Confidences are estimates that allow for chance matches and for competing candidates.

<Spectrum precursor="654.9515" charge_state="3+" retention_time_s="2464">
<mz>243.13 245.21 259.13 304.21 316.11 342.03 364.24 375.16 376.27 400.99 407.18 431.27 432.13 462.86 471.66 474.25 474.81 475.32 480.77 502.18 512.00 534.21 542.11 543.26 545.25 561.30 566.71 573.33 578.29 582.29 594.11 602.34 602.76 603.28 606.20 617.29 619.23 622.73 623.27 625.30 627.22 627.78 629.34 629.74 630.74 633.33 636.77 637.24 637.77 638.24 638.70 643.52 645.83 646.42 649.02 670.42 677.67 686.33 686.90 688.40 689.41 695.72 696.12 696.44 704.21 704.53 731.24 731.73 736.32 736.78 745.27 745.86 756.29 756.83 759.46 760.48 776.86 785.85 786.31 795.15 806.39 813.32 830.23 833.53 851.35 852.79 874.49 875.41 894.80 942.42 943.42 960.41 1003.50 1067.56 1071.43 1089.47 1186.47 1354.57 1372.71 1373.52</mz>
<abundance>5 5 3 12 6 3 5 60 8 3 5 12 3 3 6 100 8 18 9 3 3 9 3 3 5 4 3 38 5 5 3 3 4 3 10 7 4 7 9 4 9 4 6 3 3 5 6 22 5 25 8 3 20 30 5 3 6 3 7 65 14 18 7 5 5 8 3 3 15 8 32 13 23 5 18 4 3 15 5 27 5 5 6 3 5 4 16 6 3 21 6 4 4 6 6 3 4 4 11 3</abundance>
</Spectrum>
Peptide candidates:
#1 EETREEGEEDADVVAER, almost certain, 99%
Elemental formula: C77H123N23O37 | Calculated mass: 1961.8450 Da | Intensity explained: 57% | Bonds covered: 9 of 16 | Species: Prymnesium parvum
Peak assignments: 259.13 b2, 304.21 y2, 375.16 y3, 376.27 y3 M+1, 474.25 y4, 480.77 b8^2, 545.25 b9^2, 573.33 y5, 602.76 b10^2, 627.22 b5-H2O, 638.24 b11^2, 670.42 y6-H2O, 688.40 y6, 689.41 y6 M+1, 695.72 b12^2, 736.32 b13-H2O^2, 745.27 b13^2, 756.29 b6-H2O, 759.46 y7, 760.48 y7 M+1, 785.85 b14-H2O^2, 795.15 b14^2, 813.32 b7-H2O, 874.49 y8, 875.41 y8 M+1, 942.42 b8-H2O, 960.41 b8, 1003.50 y9, 1071.43 b9-H2O, 1089.47 b9, 1186.47 b10-H2O

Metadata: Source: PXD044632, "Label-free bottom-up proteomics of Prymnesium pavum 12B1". The sample originates from Prymnesium parvum. The enzyme used for digestion was trypsin. The measurements used Orbitrap Fusion as the mass spectrometer and CID for fragmentation. Fragment masses are of low resolution, good to about 0.5 m/z.